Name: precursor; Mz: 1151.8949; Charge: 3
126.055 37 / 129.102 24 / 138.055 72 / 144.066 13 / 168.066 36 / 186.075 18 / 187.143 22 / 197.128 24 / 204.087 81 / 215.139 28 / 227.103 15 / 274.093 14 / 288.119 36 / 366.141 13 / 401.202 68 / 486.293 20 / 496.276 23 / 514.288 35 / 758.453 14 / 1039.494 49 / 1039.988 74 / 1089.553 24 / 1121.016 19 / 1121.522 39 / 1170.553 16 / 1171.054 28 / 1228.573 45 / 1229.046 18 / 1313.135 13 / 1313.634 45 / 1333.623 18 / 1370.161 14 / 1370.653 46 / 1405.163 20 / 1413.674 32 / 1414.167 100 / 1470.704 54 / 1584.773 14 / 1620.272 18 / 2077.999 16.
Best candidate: ITADLLSN[Deamidated]GIDVYPQKEFDEDSEDRLVNEK
Probability correct: 45%
Lower-ranked matches: ITADLLSNGIDVYPQ[Deamidated]KEFDEDSEDRLVNEK, 35%; something else, 20%
The fragments leave the site open.
Fragment assignments, assuming the first: 129.10 is y1-H2O+, 187.14 is a2+, 197.13 is b2-H2O+, 215.14 is b2+, 288.12 is TAD internal, 401.20 is b4+, 486.29 is a5+, 496.28 is b5-H2O+, 514.29 is b5+, 758.45 is y6+, 1039.49 is y17++, 1039.99 is y17++ isotope, 1089.55 is y9+, 1121.02 is y18++, 1121.52 is y18++ isotope, 1170.55 is y19++, 1171.05 is y19++ isotope, 1313.14 is y22++, 1333.62 is y11+, 1370.65 is y23++, 1405.16 is y24-H2O++, 1414.17 is y24++, 1470.70 is y25++, 1584.77 is y27++, 1620.27 is y28++, 2078.00 is y17+

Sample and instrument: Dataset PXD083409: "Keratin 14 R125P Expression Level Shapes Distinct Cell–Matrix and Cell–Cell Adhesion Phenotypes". Sample: Homo sapiens. Conditions of this sample: material: integrin adhesion complexes from keratinocytes; time: 72 h culture; extract: DTBP-crosslinked integrin adhesion complex isolation, in-gel trypsin digestion. The proteins were cleaved with trypsin. The spectra were recorded on Q Exactive HF.